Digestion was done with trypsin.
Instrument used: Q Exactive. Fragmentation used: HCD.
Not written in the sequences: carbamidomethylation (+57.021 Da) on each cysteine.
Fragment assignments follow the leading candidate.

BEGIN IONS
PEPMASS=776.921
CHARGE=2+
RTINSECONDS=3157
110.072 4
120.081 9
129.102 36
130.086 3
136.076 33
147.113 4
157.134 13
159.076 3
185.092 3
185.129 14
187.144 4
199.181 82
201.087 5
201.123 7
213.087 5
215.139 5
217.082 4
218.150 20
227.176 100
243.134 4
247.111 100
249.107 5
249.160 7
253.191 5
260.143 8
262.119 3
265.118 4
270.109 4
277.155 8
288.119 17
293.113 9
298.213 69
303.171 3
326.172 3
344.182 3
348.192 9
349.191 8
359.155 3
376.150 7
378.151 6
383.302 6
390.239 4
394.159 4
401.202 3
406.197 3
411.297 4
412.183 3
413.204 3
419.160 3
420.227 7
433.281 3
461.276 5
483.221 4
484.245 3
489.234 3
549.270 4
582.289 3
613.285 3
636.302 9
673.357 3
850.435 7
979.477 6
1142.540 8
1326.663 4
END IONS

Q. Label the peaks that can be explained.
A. {"136.076": "imm Y", "157.134": "LA-CO internal", "185.129": "LA internal", "187.144": "TI-CO internal", "199.181": "a(2)", "201.087": "Q[Deamidated]A internal", "201.123": "y(2)-NH3", "215.139": "TI internal", "217.082": "SQ[Deamidated] internal", "218.150": "y(2)", "227.176": "b(2)", "249.160": "LY-CO internal", "260.143": "MK internal", "265.118": "YE-CO internal", "270.109": "SQ[Deamidated]A-H2O internal", "277.155": "LY internal", "288.119": "SQ[Deamidated]A internal", "293.113": "YE internal", "298.213": "b(3)", "326.172": "ETI-H2O internal", "344.182": "ETI internal", "348.192": "ALY internal", "349.191": "y(3)", "376.150": "YET-H2O internal", "383.302": "a(4)", "394.159": "YET internal", "401.202": "ISQ[Deamidated]A internal", "406.197": "LYE internal", "411.297": "b(4)", "419.160": "SQ[Deamidated]AM internal", "420.227": "y(4)", "461.276": "LALY internal", "549.270": "y(5)", "636.302": "y(6)", "850.435": "y(8)", "979.477": "y(9)", "1142.540": "y(10)", "1326.663": "y(12)"}

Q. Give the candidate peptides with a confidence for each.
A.
  LLALYETISQ[Deamidated]AMKA | 99%

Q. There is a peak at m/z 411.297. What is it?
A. The peak at m/z 411.297 belongs to b(4), i.e. the first 4 residues (LLAL), charge 1+.